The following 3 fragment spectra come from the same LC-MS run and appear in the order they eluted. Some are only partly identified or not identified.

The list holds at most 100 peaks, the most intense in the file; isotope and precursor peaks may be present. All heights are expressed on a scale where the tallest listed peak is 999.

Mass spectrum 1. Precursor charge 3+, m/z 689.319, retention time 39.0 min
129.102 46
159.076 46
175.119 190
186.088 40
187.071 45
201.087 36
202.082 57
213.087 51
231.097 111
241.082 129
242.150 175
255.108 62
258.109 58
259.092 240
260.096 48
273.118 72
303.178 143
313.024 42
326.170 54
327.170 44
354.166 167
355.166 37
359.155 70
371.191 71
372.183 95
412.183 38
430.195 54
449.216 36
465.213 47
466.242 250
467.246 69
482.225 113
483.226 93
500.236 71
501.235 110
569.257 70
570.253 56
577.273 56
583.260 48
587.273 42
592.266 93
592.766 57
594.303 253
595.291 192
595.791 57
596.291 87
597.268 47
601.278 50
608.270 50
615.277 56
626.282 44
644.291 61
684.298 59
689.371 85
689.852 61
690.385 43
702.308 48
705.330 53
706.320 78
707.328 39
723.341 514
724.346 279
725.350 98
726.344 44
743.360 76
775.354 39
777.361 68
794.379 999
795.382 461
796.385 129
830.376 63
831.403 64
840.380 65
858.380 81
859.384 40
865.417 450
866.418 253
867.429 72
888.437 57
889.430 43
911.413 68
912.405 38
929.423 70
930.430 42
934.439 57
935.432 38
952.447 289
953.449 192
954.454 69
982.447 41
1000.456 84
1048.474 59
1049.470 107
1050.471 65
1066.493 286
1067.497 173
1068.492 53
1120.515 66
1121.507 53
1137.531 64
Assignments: [(159.076, "internal-SA"), (175.119, "y1"), (186.088, "internal-AN"), (187.071, "internal-DA"), (201.087, "internal-AQ(deam)"), (202.082, "internal-NS"), (231.097, "a2"), (241.082, "b2-H2O"), (242.150, "internal-LQ"), (255.108, "internal-QSG-H2O"), (258.109, "internal-Q(deam)Q"), (259.092, "b2"), (260.096, "b2 iso1"), (273.118, "internal-QSG"), (303.178, "y2"), (354.166, "b3-H2O"), (359.155, "internal-SGVD"), (371.191, "internal-ELQ"), (372.183, "b3"), (449.216, "y3-NH3"), (466.242, "y3"), (467.246, "y3 iso1"), (482.225, "b4-H2O"), (500.236, "b4"), (577.273, "y4-NH3"), (587.273, "b5"), (594.303, "y4"), (626.282, "b6-H2O"), (644.291, "b6"), (706.320, "y5-NH3"), (707.328, "y5-NH3 iso1"), (723.341, "y5"), (724.346, "y5 iso1"), (725.350, "y5 iso2"), (743.360, "b7"), (775.354, "y15-NH3 2+"), (777.361, "y6-NH3"), (794.379, "y6"), (795.382, "y6 iso1"), (796.385, "y6 iso2"), (840.380, "b8-H2O"), (858.380, "b8"), (859.384, "b8 iso1"), (865.417, "y7"), (866.418, "y7 iso1"), (867.429, "y7 iso2"), (911.413, "b9-H2O"), (929.423, "b9"), (930.430, "b9 iso1"), (934.439, "y8-H2O"), (952.447, "y8"), (953.449, "y8 iso1"), (954.454, "y8 iso2"), (982.447, "b10-H2O"), (1000.456, "b10"), (1048.474, "y9-H2O"), (1049.470, "y9-NH3"), (1050.471, "y9-NH3 iso1"), (1066.493, "y9"), (1067.497, "y9 iso1"), (1068.492, "y9 iso2"), (1120.515, "y10-NH3"), (1137.531, "y10")]
Sequence: EELQSGVDAANSAAQ(deam)QYQR 0.60; alternatively EELQSGVDAANSAAQQ(deam)YQR 0.35
Protein match: Ras GTPase-activating-like protein IQGAP1 (IQGAP1, P46940) | Protein's organism: Homo sapiens

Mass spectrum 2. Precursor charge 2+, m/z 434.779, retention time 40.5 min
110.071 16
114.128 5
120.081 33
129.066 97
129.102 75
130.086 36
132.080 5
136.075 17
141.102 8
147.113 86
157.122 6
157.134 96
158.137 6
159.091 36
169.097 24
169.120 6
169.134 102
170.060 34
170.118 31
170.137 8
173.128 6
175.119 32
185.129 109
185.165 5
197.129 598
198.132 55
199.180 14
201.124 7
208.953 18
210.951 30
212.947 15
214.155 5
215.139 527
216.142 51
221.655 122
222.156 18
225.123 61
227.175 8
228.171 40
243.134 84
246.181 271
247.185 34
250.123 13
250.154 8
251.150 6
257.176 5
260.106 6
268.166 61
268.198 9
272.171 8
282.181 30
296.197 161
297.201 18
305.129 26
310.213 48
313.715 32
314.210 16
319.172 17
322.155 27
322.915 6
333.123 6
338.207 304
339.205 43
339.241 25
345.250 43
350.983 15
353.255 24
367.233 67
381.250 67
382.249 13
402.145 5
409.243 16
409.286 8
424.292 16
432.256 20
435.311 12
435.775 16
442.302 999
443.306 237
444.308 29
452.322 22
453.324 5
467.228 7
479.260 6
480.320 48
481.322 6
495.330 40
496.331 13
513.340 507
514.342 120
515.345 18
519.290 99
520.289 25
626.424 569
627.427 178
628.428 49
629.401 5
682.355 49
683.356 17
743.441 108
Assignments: [(129.102, "y1-H2O"), (130.086, "y1-NH3"), (141.102, "internal-AP-CO"), (147.113, "y1"), (157.134, "internal-LA-CO"), (158.137, "internal-LA-CO iso1"), (169.097, "internal-AP"), (169.134, "internal-PV-CO"), (170.137, "internal-PV-CO iso1"), (185.129, "internal-LA"), (197.129, "internal-PV"), (198.132, "internal-PV iso1"), (199.180, "internal-LL-CO"), (215.139, "a2"), (216.142, "a2 iso1"), (221.655, "y4 2+"), (222.156, "y4 2+ iso1"), (225.123, "b2-H2O"), (227.175, "internal-LL"), (228.171, "y2-H2O"), (243.134, "b2"), (246.181, "y2"), (247.185, "y2 iso1"), (257.176, "y5 2+"), (268.166, "internal-APV"), (282.181, "internal-LAP"), (296.197, "internal-PVV"), (297.201, "internal-PVV iso1"), (313.715, "y6 2+"), (338.207, "b3-H2O"), (345.250, "y3"), (367.233, "internal-APVV"), (381.250, "internal-LAPV"), (382.249, "internal-LAPV iso1"), (409.243, "b4-H2O"), (424.292, "y4-H2O"), (442.302, "y4"), (443.306, "y4 iso1"), (444.308, "y4 iso2"), (513.340, "y5"), (514.342, "y5 iso1"), (515.345, "y5 iso2"), (626.424, "y6"), (627.427, "y6 iso1"), (628.428, "y6 iso2")]
Sequence: Q(deam)LLAPVVK 0.50; alternatively Q(deam)ILAPVVK 0.50

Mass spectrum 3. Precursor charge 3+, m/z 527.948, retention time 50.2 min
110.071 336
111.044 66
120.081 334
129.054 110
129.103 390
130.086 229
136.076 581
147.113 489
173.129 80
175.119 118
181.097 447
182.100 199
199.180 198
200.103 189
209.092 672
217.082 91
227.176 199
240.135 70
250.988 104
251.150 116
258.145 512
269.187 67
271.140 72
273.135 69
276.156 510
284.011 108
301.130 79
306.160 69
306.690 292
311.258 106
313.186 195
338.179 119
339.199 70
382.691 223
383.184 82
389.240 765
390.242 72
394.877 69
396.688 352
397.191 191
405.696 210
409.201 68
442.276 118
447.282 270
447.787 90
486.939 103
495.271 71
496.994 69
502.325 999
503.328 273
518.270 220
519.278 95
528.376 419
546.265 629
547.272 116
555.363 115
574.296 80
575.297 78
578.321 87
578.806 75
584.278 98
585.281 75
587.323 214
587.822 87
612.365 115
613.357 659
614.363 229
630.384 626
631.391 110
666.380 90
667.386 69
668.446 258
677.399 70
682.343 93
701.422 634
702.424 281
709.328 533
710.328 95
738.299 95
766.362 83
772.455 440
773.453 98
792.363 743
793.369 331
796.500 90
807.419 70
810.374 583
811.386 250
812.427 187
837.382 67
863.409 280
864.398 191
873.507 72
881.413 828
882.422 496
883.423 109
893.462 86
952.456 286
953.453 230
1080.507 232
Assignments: [(110.071, "immonium H"), (129.103, "y1-H2O"), (130.086, "y1-NH3"), (136.076, "immonium Y"), (147.113, "y1"), (181.097, "a2"), (199.180, "internal-LL-CO"), (200.103, "internal-AQ"), (209.092, "b2"), (227.176, "internal-LL"), (251.150, "internal-LH"), (258.145, "y2-H2O"), (271.140, "internal-AAQ"), (273.135, "internal-HY-CO"), (276.156, "y2"), (301.130, "internal-HY"), (306.690, "y5-H2O 2+"), (313.186, "internal-AQL"), (389.240, "y3"), (390.242, "y3 iso1"), (396.688, "b7-H2O 2+"), (397.191, "b7-H2O 2+ iso1"), (405.696, "b7 2+"), (409.201, "b4"), (502.325, "y4"), (503.328, "y4 iso1"), (518.270, "a5"), (546.265, "b5"), (547.272, "b5 iso1"), (578.321, "y10-H2O 2+"), (578.806, "y10-NH3 2+"), (587.323, "y10 2+"), (587.822, "y10 2+ iso1"), (612.365, "y5-H2O"), (613.357, "y5-NH3"), (614.363, "y5-NH3 iso1"), (630.384, "y5"), (631.391, "y5 iso1"), (701.422, "y6"), (702.424, "y6 iso1"), (709.328, "b6"), (710.328, "b6 iso1"), (772.455, "y7"), (773.453, "y7 iso1"), (792.363, "b7-H2O"), (793.369, "b7-H2O iso1"), (810.374, "b7"), (863.409, "b8-H2O"), (864.398, "b8-NH3"), (873.507, "y8"), (881.413, "b8"), (882.422, "b8 iso1"), (883.423, "b8 iso2"), (952.456, "b9"), (953.453, "b9 iso1"), (1080.507, "b10")]
Sequence: (pyro)-QPSLHYTAAQLLEK 0.99
Protein match: Ras GTPase-activating-like protein IQGAP3 (IQGAP3, Q86VI3) | Protein's organism: Homo sapiens

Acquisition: The material is from Homo sapiens. Proteolytic enzyme: trypsin. Method used for fragmentation: HCD.